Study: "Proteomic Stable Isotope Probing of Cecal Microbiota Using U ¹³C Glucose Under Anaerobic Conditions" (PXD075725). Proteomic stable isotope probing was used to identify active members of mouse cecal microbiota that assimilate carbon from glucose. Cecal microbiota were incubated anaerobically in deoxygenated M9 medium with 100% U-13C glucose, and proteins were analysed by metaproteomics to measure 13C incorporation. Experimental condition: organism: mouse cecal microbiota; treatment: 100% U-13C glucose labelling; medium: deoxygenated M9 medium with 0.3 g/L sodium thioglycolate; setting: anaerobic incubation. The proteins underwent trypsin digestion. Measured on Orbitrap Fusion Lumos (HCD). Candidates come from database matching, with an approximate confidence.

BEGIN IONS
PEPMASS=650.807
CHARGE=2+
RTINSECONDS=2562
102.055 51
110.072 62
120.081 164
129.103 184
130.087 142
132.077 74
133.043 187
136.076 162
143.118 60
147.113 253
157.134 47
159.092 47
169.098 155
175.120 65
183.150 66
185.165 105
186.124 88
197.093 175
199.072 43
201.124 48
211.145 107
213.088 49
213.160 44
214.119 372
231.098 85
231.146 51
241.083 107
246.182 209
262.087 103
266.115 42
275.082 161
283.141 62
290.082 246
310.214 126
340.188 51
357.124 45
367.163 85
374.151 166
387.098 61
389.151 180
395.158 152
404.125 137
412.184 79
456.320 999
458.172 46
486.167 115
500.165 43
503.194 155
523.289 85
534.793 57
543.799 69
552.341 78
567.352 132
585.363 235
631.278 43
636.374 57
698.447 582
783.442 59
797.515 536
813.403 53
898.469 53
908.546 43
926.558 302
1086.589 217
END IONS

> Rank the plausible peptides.
EEGSDFINYVK (confident)

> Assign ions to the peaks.
y1 (147.113), y2 (246.182), y4 (523.289), y5 (636.374), y6 (783.442), y7 (898.469), y1-H2O (129.103), y1-NH3 (130.087), b2-H2O (241.083), b5-H2O (500.165), a1 (102.055), a2 (231.098), immonium F (120.081), immonium Y (136.076)
Likely also present: VNC[+57.0215]EVLEPLVK/2 at m/z 650.35, with b2 (214.119), b3 (374.151), y4 (456.320), b4 (503.194), y5 (585.363), y6 (698.447), y7 (797.515), y8 (926.558), y9 (1086.589)